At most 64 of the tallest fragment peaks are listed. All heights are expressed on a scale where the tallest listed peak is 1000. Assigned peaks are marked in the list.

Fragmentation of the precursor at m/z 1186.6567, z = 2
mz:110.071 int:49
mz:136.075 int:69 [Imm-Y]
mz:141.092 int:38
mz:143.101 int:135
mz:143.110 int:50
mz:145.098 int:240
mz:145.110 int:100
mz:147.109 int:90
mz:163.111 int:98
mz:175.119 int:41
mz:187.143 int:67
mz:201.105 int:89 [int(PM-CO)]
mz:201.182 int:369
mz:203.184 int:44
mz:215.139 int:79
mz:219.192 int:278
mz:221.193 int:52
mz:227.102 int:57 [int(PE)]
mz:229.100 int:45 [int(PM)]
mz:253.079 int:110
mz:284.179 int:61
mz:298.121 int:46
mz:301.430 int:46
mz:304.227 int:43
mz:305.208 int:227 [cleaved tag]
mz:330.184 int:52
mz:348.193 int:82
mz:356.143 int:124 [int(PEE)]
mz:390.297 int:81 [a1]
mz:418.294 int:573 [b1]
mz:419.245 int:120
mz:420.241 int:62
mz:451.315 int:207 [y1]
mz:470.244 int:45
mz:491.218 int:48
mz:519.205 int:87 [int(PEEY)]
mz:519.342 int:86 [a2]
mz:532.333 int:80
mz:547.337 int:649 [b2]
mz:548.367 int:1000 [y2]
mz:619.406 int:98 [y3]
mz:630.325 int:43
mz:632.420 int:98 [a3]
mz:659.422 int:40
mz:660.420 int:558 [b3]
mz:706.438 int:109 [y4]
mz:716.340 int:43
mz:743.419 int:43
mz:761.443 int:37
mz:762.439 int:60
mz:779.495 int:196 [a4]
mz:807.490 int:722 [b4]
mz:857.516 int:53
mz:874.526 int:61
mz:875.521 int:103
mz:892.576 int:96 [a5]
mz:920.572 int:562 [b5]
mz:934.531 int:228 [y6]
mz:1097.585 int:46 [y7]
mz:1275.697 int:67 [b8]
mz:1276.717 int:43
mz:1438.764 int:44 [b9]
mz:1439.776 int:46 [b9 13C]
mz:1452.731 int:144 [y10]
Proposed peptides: {"(itraq8)-LELFLPEEYPMSAPK(itraq8)": "99%"}
PTMs: an iTRAQ 8-plex tag on the N-terminus and an iTRAQ 8-plex tag on K15
Chemical formula: C97[13C]14H174N22[15N]2O30S
Share of listed intensity explained: 67%
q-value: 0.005
Source protein: UBC core domain-containing protein (C7M84_007144, A0A3R7ML74)
Location: 55-69

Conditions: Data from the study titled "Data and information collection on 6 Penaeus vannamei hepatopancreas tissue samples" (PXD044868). The specimen is from Penaeus vannamei. Recorded for this sample: material: hepatopancreas; treatment: white spot syndrome virus infection; time: 12 h post infection. The protease used was trypsin. The instrument was Q Exactive HF.